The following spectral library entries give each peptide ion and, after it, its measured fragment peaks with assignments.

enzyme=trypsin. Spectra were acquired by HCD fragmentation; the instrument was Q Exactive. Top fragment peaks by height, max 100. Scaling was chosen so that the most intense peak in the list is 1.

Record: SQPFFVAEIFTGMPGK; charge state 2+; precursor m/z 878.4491
129.102=0.074 <y1-H2O>, 130.086=0.046 <y1-NH3>, 139.184=0.050, 143.118=0.051, 147.113=0.117 <y1>,
158.093=0.077, 169.097=0.045, 175.119=0.068, 181.061=0.183, 186.087=0.447,
197.129=0.061, 198.087=0.047 <b2-H2O>, 199.071=0.089 <b2-NH3>, 204.134=0.114 <y2>, 205.097=0.057,
212.103=0.120, 216.098=0.568 <b2>, 217.134=0.454, 245.129=0.560, 262.119=0.080,
282.181=0.043, 283.177=0.053 <y3-H2O>, 288.135=0.060, 294.181=0.062, 295.143=0.048 <b3-H2O>,
301.187=0.988 <y3>, 303.133=0.050, 305.161=0.067, 313.152=0.058 <b3>, 318.145=0.047,
333.156=0.281, 344.197=0.064, 345.156=0.230, 347.208=0.067, 359.170=0.050,
365.220=0.064, 373.150=0.099, 390.177=0.932, 392.197=0.555 <internal-PFF>, 401.219=0.058,
418.245=0.154, 432.226=0.116 <y4>, 442.209=0.060 <b4-H2O>, 458.241=0.066, 460.219=0.063 <b4>,
463.275=0.136, 475.269=0.181, 486.235=0.133, 489.249=0.159 <y5>, 489.736=0.049,
491.265=0.236 <internal-PFFV>, 503.267=0.050, 544.251=0.056, 562.303=0.147 <internal-PFFVA>, 589.276=0.065 <b5-H2O>,
590.297=0.174 <y6>, 595.309=0.100, 607.287=0.064 <b5>, 626.322=0.130, 626.824=0.179,
654.835=0.061, 655.335=0.115, 657.336=0.057, 688.351=0.058 <b6-H2O>, 691.346=0.172 <internal-PFFVAE>,
706.355=0.051 <b6>, 708.393=0.077, 737.365=0.302 <y7>, 750.346=0.054, 759.384=0.043 <b7-H2O>,
770.898=0.274 <y14 2+>, 804.432=0.118, 850.448=0.207 <y8>, 870.408=0.042, 887.423=0.056,
893.473=0.119, 950.497=0.054, 951.497=0.082, 958.464=0.063, 961.493=0.048,
978.470=0.085, 979.490=0.290 <y9>, 1014.055=0.066, 1040.537=0.074, 1050.529=0.627 <y10>,
1091.560=0.052, 1109.566=0.088, 1149.597=0.364 <y11>, 1155.588=0.053, 1234.620=0.062,
1240.609=0.082, 1251.638=0.723, 1252.641=1.000, 1296.667=0.375 <y12>, 1308.659=0.138,
1309.662=0.184, 1421.737=0.070, 1422.742=0.101, 1443.738=0.086 <y13>, 1540.787=0.387 <y14>
Assignment confidence: 0.90

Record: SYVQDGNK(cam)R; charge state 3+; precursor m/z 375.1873
84.044=0.097 <imm. Q-NH3>, 84.081=0.098, 86.096=0.188, 87.055=0.068 <imm. N>, 96.872=0.027,
101.072=0.059 <imm. Q>, 102.055=0.048, 104.053=0.107, 112.087=0.033 <imm. R-NH3>, 117.103=0.124,
120.081=0.075, 124.039=0.019, 129.102=0.335, 130.086=0.017, 136.076=0.256 <imm. Y>,
141.066=0.107, 143.117=0.024, 147.113=0.049, 157.133=0.018, 158.099=0.044,
159.077=0.181, 160.076=0.025, 175.119=0.299 <y1>, 178.086=0.095, 181.061=0.019,
183.113=0.019, 187.072=0.143, 191.118=0.043, 194.081=0.020, 199.071=0.032,
203.121=0.243, 211.107=0.067, 212.140=0.019, 217.082=0.027, 219.113=0.047,
223.108=1.000 <a2>, 226.082=0.036, 227.066=0.020, 228.134=0.091 <internal-VQ>, 231.117=0.032,
235.145=0.079, 239.150=0.028, 243.643=0.025, 244.094=0.042 <internal-QD>, 245.125=0.021,
246.157=0.032, 251.102=0.115 <b2>, 258.108=0.028, 262.151=0.059, 263.103=0.026,
266.155=0.052 <y4 2+>, 276.168=0.058, 294.146=0.029, 302.647=0.019, 311.180=0.019,
323.670=0.026 <y5 2+>, 334.142=0.031, 337.662=0.023, 343.163=0.022 <internal-VQD>, 347.186=0.065,
348.157=0.032, 356.179=0.018, 356.673=0.116, 357.225=0.025, 358.209=0.020,
360.237=0.018 <y2>, 364.154=0.029, 365.670=0.018, 366.166=0.027, 370.181=0.020,
370.674=0.018, 373.187=0.025, 378.691=0.179 <y6-H2O 2+>, 379.184=0.370 <y6-NH3 2+>, 387.696=0.083 <y6 2+>,
390.209=0.039, 392.217=0.028, 414.722=0.050, 419.712=0.105, 434.226=0.018,
435.182=0.035, 435.240=0.046, 437.231=0.163 <y7 2+>, 502.235=0.019, 504.302=0.024,
519.252=0.229, 520.268=0.024, 531.301=0.163 <y4>, 545.281=0.029, 563.292=0.027,
575.342=0.029, 601.315=0.020, 618.321=0.095, 621.307=0.027, 628.322=0.020 <y5-H2O>,
629.298=0.031 <y5-NH3>, 636.308=0.025, 646.327=0.359 <y5>, 757.363=0.055 <y6-NH3>, 774.385=0.118 <y6>
Assignment confidence: 0.90

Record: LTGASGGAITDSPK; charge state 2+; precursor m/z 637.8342
93.938=0.029, 96.876=0.072, 101.071=0.067 <internal-GA-CO>, 103.608=0.046, 117.837=0.051,
120.081=0.048, 125.108=0.049, 129.065=0.053 <internal-GA>, 129.102=0.102 <y1-H2O>, 136.076=0.058,
142.123=0.185, 147.113=0.056 <y1>, 152.107=0.085, 159.076=0.168 <internal-TG>, 169.134=0.078,
175.119=0.069, 185.092=0.027 <internal-SP>, 185.128=0.033 <internal-AI>, 187.144=0.629 <a2>, 197.129=0.092 <b2-H2O>,
203.121=0.027, 214.119=0.048, 215.139=0.544 <b2>, 216.098=0.065 <internal-GAS>, 226.081=0.027,
230.077=0.032, 230.114=0.141 <internal-TGA>, 235.107=0.027, 244.094=0.060, 244.166=0.114 <y2>,
254.150=0.340 <b3-H2O>, 272.160=0.141 <b3>, 273.118=0.037 <internal-GASG>, 276.134=0.026, 285.153=0.036,
296.130=0.029, 299.137=0.062, 302.148=0.048, 315.204=0.178 <a4>, 317.146=0.056 <internal-TGAS>,
323.170=0.037, 331.198=0.160 <y3>, 341.180=0.047, 342.176=0.028, 343.199=0.126 <b4>,
402.234=0.045 <a5>, 412.221=0.049 <b5-H2O>, 424.188=0.033, 430.227=0.036 <b5>, 446.226=0.056 <y4>,
457.731=0.038 <y10-H2O 2+>, 459.236=0.039, 462.249=0.037, 466.738=0.062 <y10 2+>, 469.239=0.029 <b6-H2O>,
490.246=0.037, 493.249=0.035 <y11-H2O 2+>, 502.254=0.029 <y11 2+>, 521.765=0.081 <y12-H2O 2+>, 531.274=0.033,
536.243=0.028, 545.255=0.034, 547.272=0.240 <y5>, 548.267=0.037, 560.276=0.038,
564.269=0.079, 572.286=0.116 <y13-H2O 2+>, 580.766=0.037, 581.292=0.164 <y13 2+>, 603.326=0.031,
615.309=0.032 <b8>, 620.293=0.044, 628.829=0.126 <parent-H2O 2+>, 660.355=0.181 <y6>, 661.349=0.034,
668.342=0.031, 689.308=0.026, 731.399=0.090 <y7>, 732.365=0.148, 733.355=0.032,
788.415=0.201 <y8>, 789.429=0.054, 817.369=0.056, 831.412=0.039, 845.436=0.561 <y9>,
914.445=0.044, 917.456=0.038, 918.419=0.077, 932.468=0.884 <y10>, 974.448=0.045,
1003.504=0.158 <y11>, 1004.490=0.043, 1031.489=0.044, 1042.528=0.052, 1043.511=0.026,
1046.523=0.026, 1060.526=1.000 <y12>, 1062.516=0.043, 1161.574=0.156 <y13>, 1171.550=0.053
Assignment confidence: 0.99

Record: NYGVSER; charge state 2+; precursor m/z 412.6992
60.045=0.011 <imm. S>, 60.806=0.015, 60.810=0.051, 63.289=0.068, 63.293=0.080,
63.295=0.016, 70.030=0.025, 70.066=0.147, 72.082=0.291 <imm. V>, 74.061=0.055,
84.045=0.017 <imm. E-H2O>, 84.082=0.060, 85.040=0.017, 86.097=0.132, 87.056=0.098 <a1>,
88.040=0.280, 96.870=0.032, 96.877=0.030, 101.072=0.029, 102.056=0.017 <imm. E>,
104.053=0.028, 107.049=0.016, 110.072=0.100, 120.081=0.030, 129.102=0.084,
130.086=0.013, 136.076=0.425 <imm. Y>, 143.118=0.029, 146.060=0.080, 147.113=0.028,
158.092=0.016 <y1-NH3>, 159.076=0.014, 162.113=0.048, 170.056=0.010, 173.128=0.044,
175.119=0.203 <y1>, 188.071=0.012, 191.082=0.044, 193.097=0.011 <internal-YG-CO>, 201.124=0.015,
204.134=0.029, 205.097=0.015, 217.082=0.029 <internal-SE>, 221.092=0.030 <internal-YG>, 225.098=0.011,
231.077=0.014, 232.110=0.012, 233.092=0.159, 250.119=0.824 <a2>, 254.161=0.071,
259.072=0.049, 261.087=0.017 <b2-NH3>, 278.114=0.145 <b2>, 288.202=0.010, 304.161=0.031 <y2>,
307.648=0.046, 318.107=0.037 <b3-NH3>, 330.145=0.014, 335.135=0.057 <b3>, 341.193=0.011,
342.652=0.070, 355.678=0.040 <y6 2+>, 360.669=0.214, 369.224=0.016, 374.168=0.029 <y3-NH3>,
381.182=0.012, 391.193=0.298 <y3>, 395.179=0.013, 395.673=0.228, 403.689=0.011 <parent-H2O 2+>,
404.184=0.090 <parent-NH3 2+>, 404.226=0.017, 422.288=0.037, 437.215=0.016, 450.284=0.053,
490.262=0.128 <y4>, 494.234=0.046, 498.238=0.010, 530.260=0.013 <y5-NH3>, 547.197=0.017,
547.284=1.000 <y5>, 547.370=0.019, 548.764=0.033, 549.280=0.014, 601.367=0.012,
688.400=0.014, 710.342=0.059 <y6>, 720.333=0.122
Assignment confidence: 0.99